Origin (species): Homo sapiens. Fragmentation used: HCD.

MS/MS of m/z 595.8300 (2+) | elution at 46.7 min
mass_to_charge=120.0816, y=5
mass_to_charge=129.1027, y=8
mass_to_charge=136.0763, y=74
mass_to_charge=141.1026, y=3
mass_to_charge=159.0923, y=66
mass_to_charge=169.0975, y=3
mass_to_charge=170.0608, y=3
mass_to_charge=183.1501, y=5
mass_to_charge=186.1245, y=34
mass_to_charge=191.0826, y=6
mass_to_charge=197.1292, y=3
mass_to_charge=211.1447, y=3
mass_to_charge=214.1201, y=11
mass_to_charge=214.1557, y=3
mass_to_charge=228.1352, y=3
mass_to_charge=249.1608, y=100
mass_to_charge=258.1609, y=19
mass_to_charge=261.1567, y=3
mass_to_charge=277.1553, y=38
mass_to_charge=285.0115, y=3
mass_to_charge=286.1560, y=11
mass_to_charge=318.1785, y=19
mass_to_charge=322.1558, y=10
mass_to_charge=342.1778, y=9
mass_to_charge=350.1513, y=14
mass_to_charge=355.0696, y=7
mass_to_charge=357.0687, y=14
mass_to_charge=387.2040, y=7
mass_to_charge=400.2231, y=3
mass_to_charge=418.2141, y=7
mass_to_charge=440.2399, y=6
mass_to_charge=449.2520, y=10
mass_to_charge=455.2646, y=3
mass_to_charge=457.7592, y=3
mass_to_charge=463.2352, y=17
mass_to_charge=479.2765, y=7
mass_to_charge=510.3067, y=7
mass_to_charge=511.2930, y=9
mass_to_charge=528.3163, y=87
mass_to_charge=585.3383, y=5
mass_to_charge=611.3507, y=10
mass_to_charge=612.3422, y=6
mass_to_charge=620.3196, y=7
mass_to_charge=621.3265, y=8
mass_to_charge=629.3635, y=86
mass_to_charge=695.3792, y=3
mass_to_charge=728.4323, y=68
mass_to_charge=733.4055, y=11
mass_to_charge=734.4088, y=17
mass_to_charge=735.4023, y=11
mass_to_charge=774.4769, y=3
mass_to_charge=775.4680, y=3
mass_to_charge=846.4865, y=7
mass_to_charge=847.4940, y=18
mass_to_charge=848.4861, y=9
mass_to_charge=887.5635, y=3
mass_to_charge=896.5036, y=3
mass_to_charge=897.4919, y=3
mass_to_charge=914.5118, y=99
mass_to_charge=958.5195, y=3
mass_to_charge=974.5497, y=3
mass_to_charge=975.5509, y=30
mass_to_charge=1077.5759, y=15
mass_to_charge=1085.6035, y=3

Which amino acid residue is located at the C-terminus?
That is lysine (K).

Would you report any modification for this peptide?
Negative.

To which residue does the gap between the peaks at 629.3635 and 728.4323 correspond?
Taking the difference yields 99.0688, in agreement with valine (V), residue mass 99.0684.

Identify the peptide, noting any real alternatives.
IYWVTPIGNK - probable

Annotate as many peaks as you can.
y(2)+ 261.16
y(3)+ 318.18
y(5)+ 528.32
y(6)+ 629.36
y(7)+ 728.43
y(8)+ 914.51
y(8)++ 457.76
y(9)+ 1077.58
b(2)+ 277.16
b(3)+ 463.24
y(1)-H2O+ 129.10
y(5)-NH3+ 511.29
y(6)-H2O+ 611.35
y(6)-NH3+ 612.34
y(8)-H2O+ 896.50
y(8)-NH3+ 897.49
a(2)+ 249.16
int(PI-CO) 183.15
int(PI) 211.14
int(WV-CO) 258.16
int(WV) 286.16
int(YW-CO) 322.16
int(YW) 350.15
int(WVT) 387.20
immonium Y 136.08
immonium W 159.09

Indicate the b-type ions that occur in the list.
b2 and b3.

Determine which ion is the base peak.
At m/z 249.1608: a(2)+, corresponding to the first 2 residues (IY), charge 1+, minus CO.